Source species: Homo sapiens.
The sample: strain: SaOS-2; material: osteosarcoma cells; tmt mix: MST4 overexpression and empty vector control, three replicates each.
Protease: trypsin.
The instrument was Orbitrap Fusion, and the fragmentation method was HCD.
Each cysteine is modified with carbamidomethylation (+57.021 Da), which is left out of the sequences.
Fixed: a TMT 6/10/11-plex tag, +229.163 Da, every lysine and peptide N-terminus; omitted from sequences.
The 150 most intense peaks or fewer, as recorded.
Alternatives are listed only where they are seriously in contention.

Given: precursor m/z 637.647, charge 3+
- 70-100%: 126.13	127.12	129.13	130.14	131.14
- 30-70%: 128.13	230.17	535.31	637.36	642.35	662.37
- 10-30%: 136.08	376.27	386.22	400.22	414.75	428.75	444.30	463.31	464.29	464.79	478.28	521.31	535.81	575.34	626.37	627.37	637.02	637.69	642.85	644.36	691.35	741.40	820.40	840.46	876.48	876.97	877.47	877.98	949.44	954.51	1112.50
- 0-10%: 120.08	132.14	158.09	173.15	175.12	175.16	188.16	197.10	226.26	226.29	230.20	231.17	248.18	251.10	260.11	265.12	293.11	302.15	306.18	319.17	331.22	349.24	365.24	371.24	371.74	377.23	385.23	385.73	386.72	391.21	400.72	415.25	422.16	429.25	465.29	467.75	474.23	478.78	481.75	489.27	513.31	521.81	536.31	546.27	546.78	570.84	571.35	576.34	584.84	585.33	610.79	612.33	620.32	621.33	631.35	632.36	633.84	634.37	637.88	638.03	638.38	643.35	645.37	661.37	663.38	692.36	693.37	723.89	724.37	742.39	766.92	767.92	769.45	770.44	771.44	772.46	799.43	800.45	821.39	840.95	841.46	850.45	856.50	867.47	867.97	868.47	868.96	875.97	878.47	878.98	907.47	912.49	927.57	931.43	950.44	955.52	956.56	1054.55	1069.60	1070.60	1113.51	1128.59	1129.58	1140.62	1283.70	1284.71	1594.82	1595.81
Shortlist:
1. TLMSHYEEAMGLSGR (99%)
Mods: only the fixed ones | Elemental formula: C78[13C]4H132N21[15N]O26S2 | Calculated monoisotopic mass: 1909.9229 Da | Share of listed intensity explained: 51% | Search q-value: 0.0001 | Source protein: NFATC2-interacting protein (NFATC2IP, Q8NCF5) | Location: 373-387 | Protein's organism: Homo sapiens | Observed mass: 1909.919 Da | Order not fixed by the main ion series: G11-L12, S13-G14
Fragment matches:
- y1, 175.12
- y3, 319.17
- y5, 489.27
- y6, 620.32
- y7, 691.35
- y8, 820.40
- y9, 949.44
- y10, 1112.50
- b1, 331.22
- b2, 444.30
- b3, 575.34
- b4, 662.37
- b5, 799.43
- b5++, 400.22
- b6++, 481.75
- b7++, 546.27
- b8++, 610.79
- y1-NH3, 158.09
- y3-NH3, 302.15
- y9-H2O, 931.43
- b4-H2O, 644.36
- b5-H2O++, 391.21
- int(AMG), 260.11
- imm Y, 136.08
- intact tag, 230.17
- reporter ion, 126.13
- reporter ion, 127.12
- reporter ion, 128.13
- reporter ion, 129.13
- reporter ion, 130.14
- reporter ion, 131.14
- reporter ion isotope, 132.14
- intact tag isotope, 231.17
- b5++ isotope, 400.72
- b7++ isotope, 546.78
- b3 isotope, 576.34
- b4-H2O isotope, 645.37
- b4 isotope, 663.38
- y7 isotope, 692.36
- y8 isotope, 821.39
- y9 isotope, 950.44
- y10 isotope, 1113.51